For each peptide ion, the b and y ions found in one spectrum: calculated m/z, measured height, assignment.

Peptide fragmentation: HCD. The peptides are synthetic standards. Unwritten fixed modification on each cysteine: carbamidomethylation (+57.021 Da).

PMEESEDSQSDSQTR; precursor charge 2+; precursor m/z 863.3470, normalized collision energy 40
175.119 (25) y1
229.101 (70) b2
276.167 (10) y2
358.143 (49) b3
404.225 (9) y3
487.186 (15) b4
491.257 (100) y4
574.218 (5) b5
606.284 (14) y5
693.316 (30) y6
818.287 (4) b7
821.375 (20) y7
908.407 (92) y8
1023.434 (43) y9
1152.476 (23) y10
1239.508 (57) y11
1368.551 (34) y12
1497.594 (38) y13
1628.634 (15) y14

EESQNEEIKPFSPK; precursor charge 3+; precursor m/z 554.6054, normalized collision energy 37
147.113 (10) y1
244.166 (58) y2
259.092 (13) b2
288.163 (5) y5++
331.198 (26) y3
352.211 (5) y6++
408.753 (3) y7++
473.274 (2) y8++
478.266 (6) y4
537.795 (7) y9++
575.319 (100) y5
588.226 (3) b5
594.817 (19) y10++
658.846 (2) y11++
702.362 (6) y12++
703.414 (30) y6
816.498 (18) y7
945.540 (15) y8
1074.583 (6) y9
1188.626 (6) y10

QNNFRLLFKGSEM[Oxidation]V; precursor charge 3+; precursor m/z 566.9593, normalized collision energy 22
118.086 (74) y1
243.109 (20) b2
265.122 (39) y2
330.664 (6) b5++
387.206 (14) b6++
443.748 (29) b7++
538.218 (8) y5
598.329 (26) y10++
653.357 (6) b11++
666.313 (10) y6
671.863 (27) y11++
717.878 (42) b12++
728.884 (71) y12++
785.906 (55) y13++
791.396 (100) b13++
813.381 (58) y7
926.465 (12) y8
1033.558 (8) b8

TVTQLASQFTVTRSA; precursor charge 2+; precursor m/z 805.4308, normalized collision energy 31
201.123 (39) b2
302.171 (12) b3
333.188 (12) y3
430.230 (15) b4
434.236 (32) y4
533.304 (18) y5
543.314 (16) b5
614.351 (7) b6
634.352 (28) y6
654.849 (2) y12++
701.383 (2) b7
705.373 (2) y13++
760.907 (1) b14++
781.420 (39) y7
909.479 (25) y8
976.510 (3) b9
996.511 (80) y9
1067.548 (100) y10
1180.632 (49) y11
1308.691 (14) y12
1409.738 (18) y13

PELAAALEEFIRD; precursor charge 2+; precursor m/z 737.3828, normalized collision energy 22
227.103 (66) b2
290.146 (37) y2
340.187 (58) b3
403.230 (13) y3
411.224 (48) b4
482.261 (51) b5
550.298 (18) y4
553.298 (52) b6
624.335 (6) y11++
666.382 (33) b7
670.864 (100) b12++
679.341 (25) y5
688.856 (1) y12++
795.425 (15) b8
808.384 (48) y6
921.468 (48) y7
924.467 (10) b9
992.505 (55) y8
1063.542 (45) y9
1071.536 (7) b10
1134.579 (34) y10
1184.620 (12) b11
1247.663 (35) y11
1376.706 (4) y12

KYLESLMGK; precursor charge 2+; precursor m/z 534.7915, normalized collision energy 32
147.113 (19) y1
204.134 (59) y2
292.166 (15) b2
335.175 (42) y3
405.250 (7) b3
448.259 (10) y4
470.744 (1) y8++
534.292 (6) b4
535.291 (100) y5
621.324 (4) b5
664.333 (32) y6
734.408 (10) b6
777.417 (82) y7
865.449 (6) b7
922.470 (5) b8
940.481 (75) y8

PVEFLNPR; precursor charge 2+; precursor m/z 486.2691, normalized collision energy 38
175.119 (18) y1
197.128 (44) b2
272.172 (21) y2
326.171 (13) b3
386.215 (8) y3
473.239 (4) b4
499.299 (17) y4
646.367 (42) y5
775.410 (100) y6
874.478 (45) y7

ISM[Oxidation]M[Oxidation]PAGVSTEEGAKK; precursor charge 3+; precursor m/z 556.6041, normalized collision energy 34
147.113 (13) y1
201.123 (14) b2
266.658 (1) y5++
275.208 (15) y2
331.179 (2) y6++
346.245 (6) y3
348.159 (15) b3
381.703 (12) y7++
403.266 (35) y4
425.219 (30) y8++
474.753 (2) y9++
495.194 (50) b4
503.264 (5) y10++
532.309 (40) y5
538.783 (6) y11++
587.309 (67) y12++
660.827 (36) y13++
661.352 (53) y6
663.284 (11) b6
720.305 (34) b7
734.345 (12) y14++
762.399 (47) y7
777.861 (27) y15++
819.374 (8) b8
849.431 (100) y8
906.406 (2) b9
948.500 (9) y9
1005.521 (46) y10
1076.558 (11) y11
1173.611 (48) y12
1320.646 (4) y13

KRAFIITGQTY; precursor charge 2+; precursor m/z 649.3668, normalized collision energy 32
182.081 (70) y1
283.129 (96) y2
285.203 (7) b2
356.240 (2) b3
365.242 (5) b6++
411.187 (4) y3
415.766 (9) b7++
444.277 (12) b8++
503.309 (17) b4
508.306 (28) b9++
558.830 (17) b10++
569.257 (5) y5
616.393 (60) b5
682.341 (3) y6
729.477 (100) b6
830.525 (44) b7
887.546 (58) b8
1015.605 (100) b9
1116.652 (7) b10

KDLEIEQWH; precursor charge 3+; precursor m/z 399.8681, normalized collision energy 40
156.077 (100) y1
244.129 (7) b2
342.156 (5) y2
357.213 (5) b3
486.256 (4) b4
599.257 (1) y4

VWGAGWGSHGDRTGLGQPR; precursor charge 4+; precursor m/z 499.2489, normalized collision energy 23
286.155 (11) b2
343.176 (1) b3
414.214 (1) b4
442.757 (1) y8++
446.560 (1) y13+++
457.252 (1) y4
500.270 (1) y9++
508.587 (2) y14+++
527.594 (8) y15+++
528.781 (2) y10++
551.273 (5) y16+++
570.280 (100) y17+++
597.310 (2) y11++
632.307 (24) y18+++
640.826 (1) y12++
669.337 (8) y13++
762.377 (1) y14++
790.887 (3) y15++
826.406 (1) y16++
854.917 (1) y17++

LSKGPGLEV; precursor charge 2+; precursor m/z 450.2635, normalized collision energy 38
118.086 (100) y1
201.123 (19) b2
247.129 (4) y2
329.218 (5) b3
386.240 (8) b4
417.234 (5) y4
514.287 (23) y5
540.314 (31) b6
571.309 (21) y6
653.398 (11) b7
699.404 (20) y7
786.436 (24) y8

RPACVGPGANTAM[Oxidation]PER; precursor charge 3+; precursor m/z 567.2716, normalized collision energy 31
175.119 (10) y1
201.111 (1) y3++
243.118 (6) b4++
254.161 (4) b2
274.628 (1) y4++
292.652 (4) b5++
310.147 (2) y5++
321.163 (17) b6++
325.198 (4) b3
360.671 (1) y6++
369.689 (7) b7++
398.200 (23) b8++
401.214 (52) y3
433.719 (10) b9++
485.229 (26) b4
490.740 (4) b10++
530.248 (18) y10++
541.264 (17) b11++
548.250 (34) y4
558.759 (4) y11++
576.783 (2) b12++
584.297 (24) b5
619.287 (40) y5
641.319 (100) b6
720.334 (27) y6
795.393 (38) b8
834.377 (29) y7
866.430 (32) b9
905.415 (4) y8
962.436 (12) y9
980.473 (17) b10
1059.489 (5) y10
1081.521 (3) b11